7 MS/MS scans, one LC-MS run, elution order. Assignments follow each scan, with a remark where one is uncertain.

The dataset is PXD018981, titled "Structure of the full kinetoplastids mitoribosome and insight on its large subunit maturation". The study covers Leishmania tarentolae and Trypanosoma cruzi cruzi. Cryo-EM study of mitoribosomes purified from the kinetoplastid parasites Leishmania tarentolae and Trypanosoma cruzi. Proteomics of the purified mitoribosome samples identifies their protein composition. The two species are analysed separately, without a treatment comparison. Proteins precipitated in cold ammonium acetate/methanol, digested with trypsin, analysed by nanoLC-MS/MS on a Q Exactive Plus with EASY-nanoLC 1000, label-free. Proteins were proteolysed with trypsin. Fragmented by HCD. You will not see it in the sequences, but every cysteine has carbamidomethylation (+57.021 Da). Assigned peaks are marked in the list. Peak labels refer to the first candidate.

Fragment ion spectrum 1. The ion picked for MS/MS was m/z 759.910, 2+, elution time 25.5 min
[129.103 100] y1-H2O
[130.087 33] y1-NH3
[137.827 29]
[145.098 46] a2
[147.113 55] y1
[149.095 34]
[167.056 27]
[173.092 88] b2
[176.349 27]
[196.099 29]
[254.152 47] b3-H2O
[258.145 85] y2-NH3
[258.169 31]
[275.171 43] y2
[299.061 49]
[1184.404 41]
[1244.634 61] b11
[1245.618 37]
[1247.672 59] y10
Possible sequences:
* ATVSEKREETLQK	90%
Formula: C63H111N19O24
Protein: Uncharacterized protein (LtaPh_0100600, A0A640K7S3)
Protein's organism: Leishmania tarentolae
Residues whose order the peaks leave open: A1-T2, S4-L11

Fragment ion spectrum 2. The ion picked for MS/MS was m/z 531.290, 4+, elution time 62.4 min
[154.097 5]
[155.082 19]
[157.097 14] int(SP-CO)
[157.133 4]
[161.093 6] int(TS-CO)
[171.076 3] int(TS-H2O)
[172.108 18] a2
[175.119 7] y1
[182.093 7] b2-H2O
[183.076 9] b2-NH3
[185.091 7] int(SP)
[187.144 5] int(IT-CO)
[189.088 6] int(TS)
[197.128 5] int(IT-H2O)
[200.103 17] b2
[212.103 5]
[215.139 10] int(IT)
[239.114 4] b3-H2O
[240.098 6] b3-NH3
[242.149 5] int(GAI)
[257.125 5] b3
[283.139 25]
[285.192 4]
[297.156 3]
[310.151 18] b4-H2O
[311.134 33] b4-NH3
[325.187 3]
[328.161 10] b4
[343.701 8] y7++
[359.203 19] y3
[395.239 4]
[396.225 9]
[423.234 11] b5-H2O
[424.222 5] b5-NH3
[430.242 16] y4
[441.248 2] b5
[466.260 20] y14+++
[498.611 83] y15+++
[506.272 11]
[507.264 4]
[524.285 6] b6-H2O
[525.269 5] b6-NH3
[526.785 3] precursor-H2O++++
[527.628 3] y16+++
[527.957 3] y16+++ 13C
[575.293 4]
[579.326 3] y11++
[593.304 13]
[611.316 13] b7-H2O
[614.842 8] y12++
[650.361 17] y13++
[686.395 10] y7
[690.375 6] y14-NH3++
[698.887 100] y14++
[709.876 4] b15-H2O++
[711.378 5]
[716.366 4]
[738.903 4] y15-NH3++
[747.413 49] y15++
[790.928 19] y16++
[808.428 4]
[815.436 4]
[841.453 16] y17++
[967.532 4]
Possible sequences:
* QAGAITSPPAALRSDAGKAPSR	99%
Formula: C89H152N30O30
Protein: Trichohyalin (LtaPh_2210000, A0A640KG94)
Protein's organism: Leishmania tarentolae
Residues whose order the peaks leave open: Q1-A2, L12-D15, A16-K18, P20-S21

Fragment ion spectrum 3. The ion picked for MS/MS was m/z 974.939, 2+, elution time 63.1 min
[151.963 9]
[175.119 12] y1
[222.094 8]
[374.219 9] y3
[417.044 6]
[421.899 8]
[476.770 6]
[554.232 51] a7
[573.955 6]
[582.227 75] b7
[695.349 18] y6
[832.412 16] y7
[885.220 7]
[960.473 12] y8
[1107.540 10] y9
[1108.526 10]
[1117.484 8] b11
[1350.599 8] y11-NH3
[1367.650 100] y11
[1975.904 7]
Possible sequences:
* DAGGSGHPYFQHSSFAQR	90%
Formula: C85H117N27O27
Protein: Uncharacterized protein (LtaPh_3538400, A0A640KV72)
Protein's organism: Leishmania tarentolae
Residues whose order the peaks leave open: D1-H7, P8-Y9, S13-F15, A16-Q17

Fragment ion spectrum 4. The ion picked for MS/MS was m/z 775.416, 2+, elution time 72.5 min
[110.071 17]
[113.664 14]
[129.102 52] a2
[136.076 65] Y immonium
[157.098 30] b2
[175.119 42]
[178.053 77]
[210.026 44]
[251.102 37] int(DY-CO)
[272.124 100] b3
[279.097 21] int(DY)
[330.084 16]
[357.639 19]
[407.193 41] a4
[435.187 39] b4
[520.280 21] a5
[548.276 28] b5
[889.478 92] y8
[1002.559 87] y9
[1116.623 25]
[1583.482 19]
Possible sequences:
* GVDYIITTDRPATK	90%
Formula: C68H112N18O23
Protein: Tetrapyrrole methylase domain-containing protein (LtaPh_3533900, A0A640KTB4)
Protein's organism: Leishmania tarentolae
Residues whose order the peaks leave open: G1-V2, T7-K14

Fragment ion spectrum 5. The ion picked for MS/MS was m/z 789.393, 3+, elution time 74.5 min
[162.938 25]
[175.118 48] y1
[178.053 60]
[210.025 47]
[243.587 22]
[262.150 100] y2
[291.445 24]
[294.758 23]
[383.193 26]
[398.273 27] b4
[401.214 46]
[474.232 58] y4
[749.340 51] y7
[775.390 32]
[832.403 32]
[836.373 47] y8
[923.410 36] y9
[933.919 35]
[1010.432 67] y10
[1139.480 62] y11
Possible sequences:
* LGKVLSSQEATIESSSSSTPDSR	90%
Formula: C96H164N28O41
Protein: Dnaj-like protein (LtaPh_3011400, A0A640KMY6)
Protein's organism: Leishmania tarentolae
Residues whose order the peaks leave open: L1-V4, L5-I12, S17-T19, P20-D21

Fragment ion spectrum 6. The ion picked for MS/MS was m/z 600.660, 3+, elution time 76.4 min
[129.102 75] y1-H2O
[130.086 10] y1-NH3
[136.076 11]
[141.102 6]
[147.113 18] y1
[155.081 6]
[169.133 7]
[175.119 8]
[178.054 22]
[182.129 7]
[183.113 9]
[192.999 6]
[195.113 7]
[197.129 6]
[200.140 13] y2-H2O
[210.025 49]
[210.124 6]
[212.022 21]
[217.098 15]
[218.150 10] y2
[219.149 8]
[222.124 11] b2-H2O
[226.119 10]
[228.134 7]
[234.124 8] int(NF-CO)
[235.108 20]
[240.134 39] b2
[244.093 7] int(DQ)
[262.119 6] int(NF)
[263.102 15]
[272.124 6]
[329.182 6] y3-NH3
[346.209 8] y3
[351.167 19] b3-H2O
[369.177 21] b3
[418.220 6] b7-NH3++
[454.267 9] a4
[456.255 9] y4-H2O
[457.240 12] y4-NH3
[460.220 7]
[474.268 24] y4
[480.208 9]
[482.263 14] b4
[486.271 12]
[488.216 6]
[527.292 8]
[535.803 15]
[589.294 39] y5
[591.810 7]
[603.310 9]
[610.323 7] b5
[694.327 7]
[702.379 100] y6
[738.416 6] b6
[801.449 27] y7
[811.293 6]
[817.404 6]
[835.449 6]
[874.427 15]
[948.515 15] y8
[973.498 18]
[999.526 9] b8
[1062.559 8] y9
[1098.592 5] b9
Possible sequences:
* [Gln->pyro-Glu]-QKEIQKNFVLDQQAK	99%
Formula: C80H130N22O25
Protein: 39S ribosomal protein L28, mitochondrial (LtaPh_3027400, A0A640KN30)
Protein's organism: Leishmania tarentolae
Residues whose order the peaks leave open: Q1-K2

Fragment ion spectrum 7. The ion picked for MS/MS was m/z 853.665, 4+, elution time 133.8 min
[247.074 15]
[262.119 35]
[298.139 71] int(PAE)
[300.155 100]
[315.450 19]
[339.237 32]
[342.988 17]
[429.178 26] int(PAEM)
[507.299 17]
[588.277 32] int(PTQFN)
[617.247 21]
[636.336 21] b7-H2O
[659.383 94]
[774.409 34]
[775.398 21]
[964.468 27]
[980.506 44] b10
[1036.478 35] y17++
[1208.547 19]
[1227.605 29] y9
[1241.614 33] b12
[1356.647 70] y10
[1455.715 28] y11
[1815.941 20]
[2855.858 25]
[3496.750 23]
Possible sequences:
* IGPVGTEPTQFNVPAEMGMVEQYDNLQYKR	60%